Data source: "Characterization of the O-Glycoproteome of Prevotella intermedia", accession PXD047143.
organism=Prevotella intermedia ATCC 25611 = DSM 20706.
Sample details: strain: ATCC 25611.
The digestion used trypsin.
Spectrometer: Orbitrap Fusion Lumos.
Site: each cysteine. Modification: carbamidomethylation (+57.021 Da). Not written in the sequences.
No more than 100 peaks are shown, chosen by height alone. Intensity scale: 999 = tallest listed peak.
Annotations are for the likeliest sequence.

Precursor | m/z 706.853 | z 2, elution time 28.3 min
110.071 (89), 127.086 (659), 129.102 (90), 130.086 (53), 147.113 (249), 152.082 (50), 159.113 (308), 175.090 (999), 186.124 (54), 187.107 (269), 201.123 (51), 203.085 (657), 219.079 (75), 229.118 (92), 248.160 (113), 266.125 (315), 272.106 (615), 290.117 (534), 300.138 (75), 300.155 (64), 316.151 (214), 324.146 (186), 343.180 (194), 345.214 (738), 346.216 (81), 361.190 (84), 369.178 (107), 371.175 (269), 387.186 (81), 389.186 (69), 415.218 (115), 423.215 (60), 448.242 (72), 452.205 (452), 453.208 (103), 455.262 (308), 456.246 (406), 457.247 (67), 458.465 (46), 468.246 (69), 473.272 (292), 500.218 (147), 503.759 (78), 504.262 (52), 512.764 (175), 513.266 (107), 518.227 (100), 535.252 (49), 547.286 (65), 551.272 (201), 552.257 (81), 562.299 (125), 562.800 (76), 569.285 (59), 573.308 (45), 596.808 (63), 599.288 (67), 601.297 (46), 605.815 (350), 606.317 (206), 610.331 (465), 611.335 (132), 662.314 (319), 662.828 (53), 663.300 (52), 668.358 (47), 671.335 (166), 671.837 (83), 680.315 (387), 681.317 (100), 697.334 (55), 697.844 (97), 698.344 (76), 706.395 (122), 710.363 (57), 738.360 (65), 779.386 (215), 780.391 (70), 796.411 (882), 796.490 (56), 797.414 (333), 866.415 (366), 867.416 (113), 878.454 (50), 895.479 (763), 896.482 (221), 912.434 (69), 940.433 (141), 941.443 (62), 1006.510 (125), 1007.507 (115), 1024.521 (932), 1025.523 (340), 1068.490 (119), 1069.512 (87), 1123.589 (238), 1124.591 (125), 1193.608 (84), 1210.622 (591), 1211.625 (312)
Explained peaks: imm(H) (110.071), y1-H2O (129.102), y1-NH3 (130.086), y1 (147.113), SV-CO internal (159.113), a2 (175.090), SV internal (187.107), VE-CO internal (201.123), b2 (203.085), MS internal (219.079), VE internal (229.118), y2 (248.160), HQ internal (266.125), b3-H2O (272.106), b3 (290.117), SVE internal (316.151), WH internal (324.146), y3 (345.214), y3 isotope (346.216), a4 (361.190), b4-H2O (371.175), b4 (389.186), SVEV internal (415.218), VWH internal (423.215), y7^2+ (448.242), WHQ internal (452.205), WHQ internal isotope (453.208), y4-H2O (455.262), y4-NH3 (456.246), y4-NH3 isotope (457.247), y4 (473.272), b5-H2O (500.218), y8-H2O^2+ (503.759), y8-H2O^2+ isotope (504.262), y8^2+ (512.764), y8^2+ isotope (513.266), b5 (518.227), VWHQ internal (551.272), EVWH internal (552.257), y9^2+ (562.299), y9^2+ isotope (562.800), y10-H2O^2+ (596.808), b6-H2O (599.288), y10^2+ (605.815), y10^2+ isotope (606.317), y5 (610.331), y5 isotope (611.335), y11-NH3^2+ (662.828), y11^2+ (671.335), y11^2+ isotope (671.837), prec-H2O^2+ (697.844), prec-H2O^2+ isotope (698.344), y6-NH3 (779.386), y6-NH3 isotope (780.391), y6 (796.411), y6 isotope (797.414), y7-NH3 (878.454), y7 (895.479), y7 isotope (896.482), a8 (912.434), b8 (940.433), b8 isotope (941.443), y8-H2O (1006.510), y8-H2O isotope (1007.507), y8 (1024.521), y8 isotope (1025.523), b9 (1068.490), y9 (1123.589), y9 isotope (1124.591), y10 (1210.622), y10 isotope (1211.625)
Ranking: {"AMSVEVWHQPTK": "99%"}
Mods: none; Chemical formula: C63H97N17O18S; Monoisotopic mass: 1411.6918 Da; Matched intensity: 82%; Bonds covered: 11 of 11; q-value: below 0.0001; Measured neutral mass: 1411.691 Da; Order not shown by the fragments: none